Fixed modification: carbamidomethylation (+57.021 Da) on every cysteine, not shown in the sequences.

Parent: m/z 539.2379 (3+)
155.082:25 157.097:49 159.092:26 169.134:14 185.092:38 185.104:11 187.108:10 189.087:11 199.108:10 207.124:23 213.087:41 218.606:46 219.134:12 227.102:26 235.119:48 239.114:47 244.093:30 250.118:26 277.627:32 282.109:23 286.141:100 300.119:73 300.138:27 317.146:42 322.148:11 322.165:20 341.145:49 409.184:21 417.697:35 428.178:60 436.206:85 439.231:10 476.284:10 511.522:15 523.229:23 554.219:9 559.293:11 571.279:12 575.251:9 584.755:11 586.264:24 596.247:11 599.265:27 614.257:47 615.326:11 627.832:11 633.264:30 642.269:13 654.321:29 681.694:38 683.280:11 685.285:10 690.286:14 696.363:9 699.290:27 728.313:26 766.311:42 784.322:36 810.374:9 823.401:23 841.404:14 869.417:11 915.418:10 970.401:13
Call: SPDQWSSSSPHSNIS
Conf.: 99%
Modified residues: none | Formula: C67H98N20O27 | Explained intensity: 35% | Protein match: Neurogenic locus notch homolog protein 1 (Notch1, Q01705) | Position in protein: 2492-2506
Fragment assignments: 157.097 a2 | 159.092 imm W | 185.092 b2 | 219.134 y2 | 282.109 b3-H2O | 300.119 b3 | 322.148 int(SPH) | 341.145 int(PDQ) | 409.184 int(SSPH) | 428.178 b4 | 586.264 a5 | 596.247 b5-H2O | 614.257 b5 | 633.264 b12-H2O^2 | 642.269 b12^2 | 654.321 y6 | 683.280 b6-H2O | 690.286 b13-H2O^2 | 699.290 b13^2 | 810.374 y8-H2O | 915.418 y9

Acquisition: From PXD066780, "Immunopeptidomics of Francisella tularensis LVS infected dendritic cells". The spectra come from peptides that were not subjected to protease digestion. Instrument = Q Exactive.